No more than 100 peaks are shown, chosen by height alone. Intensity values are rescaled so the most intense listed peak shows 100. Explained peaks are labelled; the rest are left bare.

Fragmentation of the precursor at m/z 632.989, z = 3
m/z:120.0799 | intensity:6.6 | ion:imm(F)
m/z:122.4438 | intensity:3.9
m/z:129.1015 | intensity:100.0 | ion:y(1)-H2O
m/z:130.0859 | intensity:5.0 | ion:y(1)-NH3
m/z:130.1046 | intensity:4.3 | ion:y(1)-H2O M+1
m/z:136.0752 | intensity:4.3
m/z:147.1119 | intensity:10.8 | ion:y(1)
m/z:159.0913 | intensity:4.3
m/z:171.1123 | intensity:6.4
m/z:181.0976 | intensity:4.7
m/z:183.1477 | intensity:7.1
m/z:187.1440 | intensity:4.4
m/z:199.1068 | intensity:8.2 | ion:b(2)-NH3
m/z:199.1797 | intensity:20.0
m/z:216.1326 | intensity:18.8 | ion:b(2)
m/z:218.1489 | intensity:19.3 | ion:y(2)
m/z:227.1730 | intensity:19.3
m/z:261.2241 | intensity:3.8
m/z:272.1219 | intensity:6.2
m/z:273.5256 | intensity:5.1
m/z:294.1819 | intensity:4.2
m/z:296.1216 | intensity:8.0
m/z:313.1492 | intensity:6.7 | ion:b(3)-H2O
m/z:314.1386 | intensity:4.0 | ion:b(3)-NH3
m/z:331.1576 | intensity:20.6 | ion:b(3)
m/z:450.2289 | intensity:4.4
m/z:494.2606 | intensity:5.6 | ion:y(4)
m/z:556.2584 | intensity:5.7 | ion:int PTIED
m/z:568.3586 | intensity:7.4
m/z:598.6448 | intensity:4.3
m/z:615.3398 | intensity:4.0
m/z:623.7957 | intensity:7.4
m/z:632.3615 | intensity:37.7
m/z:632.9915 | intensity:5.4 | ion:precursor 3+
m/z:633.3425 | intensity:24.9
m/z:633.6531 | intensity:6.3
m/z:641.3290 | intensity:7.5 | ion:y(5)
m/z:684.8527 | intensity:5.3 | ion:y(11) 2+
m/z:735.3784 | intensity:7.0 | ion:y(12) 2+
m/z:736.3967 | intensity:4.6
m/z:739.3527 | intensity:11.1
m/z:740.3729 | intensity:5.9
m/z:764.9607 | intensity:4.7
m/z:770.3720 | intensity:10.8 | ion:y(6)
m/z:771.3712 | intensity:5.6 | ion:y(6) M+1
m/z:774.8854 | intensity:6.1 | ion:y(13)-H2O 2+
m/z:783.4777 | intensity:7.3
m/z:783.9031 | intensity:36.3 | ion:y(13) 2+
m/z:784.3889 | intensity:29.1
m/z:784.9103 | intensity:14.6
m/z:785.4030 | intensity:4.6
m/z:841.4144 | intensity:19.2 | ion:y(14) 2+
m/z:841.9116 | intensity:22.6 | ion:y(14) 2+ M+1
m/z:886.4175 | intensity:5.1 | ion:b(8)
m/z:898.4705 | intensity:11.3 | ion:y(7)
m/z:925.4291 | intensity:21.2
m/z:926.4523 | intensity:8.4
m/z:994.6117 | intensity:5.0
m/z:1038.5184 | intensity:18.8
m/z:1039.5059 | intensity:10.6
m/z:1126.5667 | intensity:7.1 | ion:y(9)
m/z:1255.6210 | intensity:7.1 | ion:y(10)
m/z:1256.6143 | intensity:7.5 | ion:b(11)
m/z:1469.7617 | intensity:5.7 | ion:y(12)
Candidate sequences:
* SKDPTIEDIKEFFEAK, probability 99%
Modifications: none
Formula: C86H133N19O29
Bonds covered: 13 of 15
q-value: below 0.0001
From protein: UDP-Glucose Glycoprotein glucosylTransferase (uggt-1, Q9GPA0)
Location: 542-557
Taxon: Caenorhabditis elegans

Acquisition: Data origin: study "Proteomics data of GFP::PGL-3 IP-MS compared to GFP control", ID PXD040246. Taxon: Caenorhabditis elegans. Recorded for this sample: material: embryos; treatment: heat stress (26 °C); extract: GFP-Trap immunoprecipitation. Digestion enzyme: trypsin. Spectra were recorded on Orbitrap Exploris 480 using HCD fragmentation.